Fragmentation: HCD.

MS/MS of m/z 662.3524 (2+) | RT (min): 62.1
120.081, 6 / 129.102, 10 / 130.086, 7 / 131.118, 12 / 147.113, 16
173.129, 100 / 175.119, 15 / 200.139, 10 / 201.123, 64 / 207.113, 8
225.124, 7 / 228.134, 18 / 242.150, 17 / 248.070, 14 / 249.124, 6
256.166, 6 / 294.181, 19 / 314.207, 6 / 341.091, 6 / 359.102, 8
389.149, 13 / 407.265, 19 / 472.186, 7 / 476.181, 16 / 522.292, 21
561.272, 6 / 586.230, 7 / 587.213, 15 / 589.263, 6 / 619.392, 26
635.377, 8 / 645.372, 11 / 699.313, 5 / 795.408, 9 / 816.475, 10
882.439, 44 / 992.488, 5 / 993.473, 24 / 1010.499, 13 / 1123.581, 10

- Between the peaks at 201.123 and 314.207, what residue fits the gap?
  Gap 113.084: leucine or isoleucine (L/I), residue mass 113.084.

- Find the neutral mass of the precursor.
  With 1.00728 as the proton mass, (m/z − 1.00728) × 2 = 1322.690 Da.

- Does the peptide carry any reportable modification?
  Yes, the peptide is modified: carbamidomethylation on C6.

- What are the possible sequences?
  SLLQSC[Carbamidomethyl]IDLFK
Conf.: 0.99

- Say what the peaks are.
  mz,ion
147.113,y1+
294.181,y2+
407.265,y3+
522.292,y4+
635.377,y5+
795.408,y6+
882.439,y7+
1010.499,y8+
1123.581,y9+
201.123,b2+
314.207,b3+
129.102,y1-H2O+
130.086,y1-NH3+
992.488,y8-H2O+
993.473,y8-NH3+
173.129,a2+
242.150,internal LQ
248.070,internal SC[Carbamidomethyl]
389.149,internal C[Carbamidomethyl]ID
476.181,internal SC[Carbamidomethyl]ID
120.081,imm(F)

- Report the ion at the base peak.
  The peak at m/z 173.129 comes from a2+, that is, the first 2 residues (SL), charge 1+, minus CO.